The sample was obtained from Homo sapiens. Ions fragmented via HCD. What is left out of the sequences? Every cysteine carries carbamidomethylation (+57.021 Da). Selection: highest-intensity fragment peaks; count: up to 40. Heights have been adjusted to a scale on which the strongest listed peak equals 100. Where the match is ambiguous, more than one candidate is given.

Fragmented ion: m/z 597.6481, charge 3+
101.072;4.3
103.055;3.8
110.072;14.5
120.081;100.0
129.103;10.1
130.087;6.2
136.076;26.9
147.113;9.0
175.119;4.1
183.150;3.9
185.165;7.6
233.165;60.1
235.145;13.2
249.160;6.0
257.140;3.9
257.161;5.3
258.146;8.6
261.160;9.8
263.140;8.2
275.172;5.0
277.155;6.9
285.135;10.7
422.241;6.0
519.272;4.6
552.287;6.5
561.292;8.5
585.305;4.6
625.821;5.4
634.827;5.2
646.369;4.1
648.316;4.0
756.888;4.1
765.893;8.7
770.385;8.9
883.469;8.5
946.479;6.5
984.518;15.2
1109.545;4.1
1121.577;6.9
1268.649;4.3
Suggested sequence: FIYVFHTLGQYFQK, 99%
Mods: none | Monoisotopic mass: 1789.9192 Da | Mass error: +1.8 ppm | Matched intensity: 90% | Backbone bonds with an ion: 10 of 13 | From protein: Transmembrane glycoprotein NMB (GPNMB, Q14956) | Order not shown by the fragments: F1-I2, Y3-V4, G9-Q10
Ions assigned:
147.113,y1
275.172,y2
422.241,y3
585.305,y4
770.385,y6
883.469,y7
984.518,y8
1121.577,y9
561.292,y9++
1268.649,y10
634.827,y10++
765.893,y12++
261.160,b2
129.103,y1-H2O
130.087,y1-NH3
257.161,y2-H2O
258.146,y2-NH3
552.287,y9-H2O++
625.821,y10-H2O++
756.888,y12-H2O++
233.165,a2
235.145,internal-YV-CO
249.160,internal-IY-CO
257.140,internal-FH-CO
263.140,internal-YV
277.155,internal-IY
285.135,internal-FH
101.072,imm. Q
110.072,imm. H
120.081,imm. F
136.076,imm. Y